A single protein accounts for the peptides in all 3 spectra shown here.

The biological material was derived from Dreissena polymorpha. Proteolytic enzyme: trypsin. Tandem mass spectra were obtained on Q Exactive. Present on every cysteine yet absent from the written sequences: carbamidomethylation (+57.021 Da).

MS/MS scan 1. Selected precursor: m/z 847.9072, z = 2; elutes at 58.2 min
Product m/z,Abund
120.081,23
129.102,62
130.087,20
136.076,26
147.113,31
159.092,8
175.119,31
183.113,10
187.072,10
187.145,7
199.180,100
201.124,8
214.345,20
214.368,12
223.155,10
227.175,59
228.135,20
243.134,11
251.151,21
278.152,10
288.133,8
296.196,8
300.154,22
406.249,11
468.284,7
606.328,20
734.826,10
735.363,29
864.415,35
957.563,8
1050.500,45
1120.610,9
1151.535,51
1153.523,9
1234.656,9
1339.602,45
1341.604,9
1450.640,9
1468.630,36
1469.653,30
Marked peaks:
- y1-H2O+, 129.10
- y1-NH3+, 130.09
- y1+, 147.11
- immonium W, 159.09
- internal-EG, 187.07
- a2+, 199.18
- b2+, 227.18
- internal-LE, 243.13
- y2+, 278.15
- internal-TW, 288.13
- internal-LEG, 300.15
- y3+, 406.25
- y5+, 606.33
- y12++, 734.83
- y6+, 735.36
- y7+, 864.42
- y8+, 1050.50
- y9+, 1151.54
- y11+, 1339.60
- y12-H2O+, 1450.64
- y12+, 1468.63
Putative peptide: ILEGMTWEEAEKMK
Conf.: 99%

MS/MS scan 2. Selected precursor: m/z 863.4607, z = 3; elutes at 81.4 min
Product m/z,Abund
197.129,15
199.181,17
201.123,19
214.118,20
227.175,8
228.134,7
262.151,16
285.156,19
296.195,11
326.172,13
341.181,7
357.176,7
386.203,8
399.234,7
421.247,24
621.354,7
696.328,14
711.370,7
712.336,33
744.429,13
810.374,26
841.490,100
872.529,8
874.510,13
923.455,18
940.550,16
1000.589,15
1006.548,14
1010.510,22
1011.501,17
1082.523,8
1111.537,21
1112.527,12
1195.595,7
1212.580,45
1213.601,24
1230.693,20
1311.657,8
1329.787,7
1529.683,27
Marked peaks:
- b2+, 214.12
- b3+, 285.16
- internal-PVV, 296.20
- internal-PVE, 326.17
- b4+, 386.20
- y6+, 696.33
- b7+, 711.37
- y7+, 810.37
- y8+, 923.46
- b10+, 1006.55
- y10+, 1111.54
- y11+, 1212.58
- y12+, 1311.66
Putative peptide: VNATPVEPVVVATVTTSLNSEASFR
Conf.: 99%

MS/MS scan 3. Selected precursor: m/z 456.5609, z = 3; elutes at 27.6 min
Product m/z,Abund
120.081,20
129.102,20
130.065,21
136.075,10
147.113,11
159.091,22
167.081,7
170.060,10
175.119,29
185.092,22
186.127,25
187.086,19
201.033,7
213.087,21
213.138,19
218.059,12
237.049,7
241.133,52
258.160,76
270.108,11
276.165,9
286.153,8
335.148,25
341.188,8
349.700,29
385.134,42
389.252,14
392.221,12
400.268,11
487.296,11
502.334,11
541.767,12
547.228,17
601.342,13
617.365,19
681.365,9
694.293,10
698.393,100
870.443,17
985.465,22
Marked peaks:
- immonium W, 159.09
- internal-SP-H2O, 167.08
- y1+, 175.12
- internal-SP, 185.09
- internal-PD, 213.09
- a2+, 258.16
- internal-PDG, 270.11
- b2+, 286.15
- y6-NH3++, 341.19
- y6++, 349.70
- internal-PDGD, 385.13
- y3+, 400.27
- y4+, 487.30
- y10++, 541.77
- y5+, 601.34
- y6-NH3+, 681.37
- y6+, 698.39
- y8+, 870.44
- y9+, 985.47
Putative peptide: WVPDGDPNSPKR
Conf.: 99%

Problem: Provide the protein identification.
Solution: Class II aldolase/adducin N-terminal domain-containing protein (DPMN_165753, A0A9D4ITJ5).

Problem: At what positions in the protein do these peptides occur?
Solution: WVPDGDPNSPKR (308-319), ILEGMTWEEAEKMK (365-378), VNATPVEPVVVATVTTSLNSEASFR (501-525).

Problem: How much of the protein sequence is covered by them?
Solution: Coverage: 51 of 685 residues, 7%.